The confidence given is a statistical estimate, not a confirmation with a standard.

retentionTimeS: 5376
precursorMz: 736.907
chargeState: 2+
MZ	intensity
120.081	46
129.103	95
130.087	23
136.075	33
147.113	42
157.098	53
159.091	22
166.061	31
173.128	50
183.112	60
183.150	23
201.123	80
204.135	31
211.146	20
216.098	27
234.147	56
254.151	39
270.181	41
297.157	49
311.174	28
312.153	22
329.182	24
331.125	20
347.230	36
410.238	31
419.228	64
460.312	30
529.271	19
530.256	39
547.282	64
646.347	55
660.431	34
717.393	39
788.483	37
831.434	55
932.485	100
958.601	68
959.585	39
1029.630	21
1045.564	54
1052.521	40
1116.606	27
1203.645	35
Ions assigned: 147.113 = y1; 204.135 = y2; 419.228 = y4; 547.282 = y5; 717.393 = y7; 831.434 = y8; 932.485 = y9; 1045.564 = y10; 1116.606 = y11; 1203.645 = y12; 157.098 = b2; 270.181 = b3; 130.087 = y1-NH3; 529.271 = y5-H2O; 530.256 = y5-NH3; 410.238 = b5-H2O; 129.103 = a2; 173.128 = internal LS-CO; 183.112 = internal LS-H2O; 201.123 = internal LS; 216.098 = internal TN; 311.174 = internal LTN-H2O; 329.182 = internal LTN
Candidate peptides:
#1 GVLSALTNAVQNTGK (confidence 99%)
PTMs: none; Molecular formula: C62H109N19O22; Explained intensity: 60%; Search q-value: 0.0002; Neutral mass: 1471.799 Da

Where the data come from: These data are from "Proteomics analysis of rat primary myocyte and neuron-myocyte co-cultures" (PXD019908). The sample material stems from Rattus norvegicus. Sample conditions: material: neonatal cardiomyocyte and sympathetic neuron co-culture cells; treatment: co-culture with sympathetic stellate neurons. Proteolysis was carried out with trypsin. What were the spectra measured on? Q Exactive.